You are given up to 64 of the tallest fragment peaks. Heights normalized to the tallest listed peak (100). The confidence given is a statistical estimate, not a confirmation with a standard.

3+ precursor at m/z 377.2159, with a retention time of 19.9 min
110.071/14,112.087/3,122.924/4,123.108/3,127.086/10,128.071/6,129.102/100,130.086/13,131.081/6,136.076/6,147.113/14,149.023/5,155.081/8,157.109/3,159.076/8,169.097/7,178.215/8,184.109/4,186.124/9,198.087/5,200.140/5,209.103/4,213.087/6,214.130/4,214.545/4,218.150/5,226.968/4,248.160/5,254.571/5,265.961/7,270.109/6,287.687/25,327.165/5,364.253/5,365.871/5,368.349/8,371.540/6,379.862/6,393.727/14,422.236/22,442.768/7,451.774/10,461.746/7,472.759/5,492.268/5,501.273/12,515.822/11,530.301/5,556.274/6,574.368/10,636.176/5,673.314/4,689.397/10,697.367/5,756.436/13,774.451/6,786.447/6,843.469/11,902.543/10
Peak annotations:
| m/z | ion |
|---|---|
| 147.11 | y1 +K |
| 248.16 | y2 +T |
| 574.37 | y5 +GRI |
| 287.69 | y5(2+) |
| 689.40 | y6 +D |
| 786.45 | y7 +P |
| 393.73 | y7(2+) |
| 843.47 | y8 +G |
| 422.24 | y8(2+) |
| 472.76 | y9(2+) +T |
| 501.27 | y10(2+) +G |
| 186.12 | b2 +KG |
| 556.27 | b6 |
| 492.27 | b10(2+) |
| 129.10 | y1-H2O |
| 130.09 | y1-NH3 |
| 169.10 | b2-NH3 |
| 327.17 | b4-NH3 |
| 371.54 | p-NH3(3+) |
| 270.11 | int(GPD) |
| 112.09 | imm R-NH3 |
First choice: KGTGPDGRITK (99%)
Mods: none; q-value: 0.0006; Source protein: Dihydrolipoyllysine-residue acetyltransferase component of pyruvate dehydrogenase complex, mitochondrial (DLAT, P10515); Residues: 376-386; Organism: Homo sapiens; Precursor neutral mass: 1128.626 Da; Order taken from the database: G7-I9

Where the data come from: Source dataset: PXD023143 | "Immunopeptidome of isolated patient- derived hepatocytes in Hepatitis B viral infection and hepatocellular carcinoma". The sample under study is from Homo sapiens. Recorded for this sample: extract: HLA-I bound peptides (immunoprecipitation). Data were acquired on peptides that had not been treated with a protease. Instrument and fragmentation method: Orbitrap Fusion Lumos, HCD.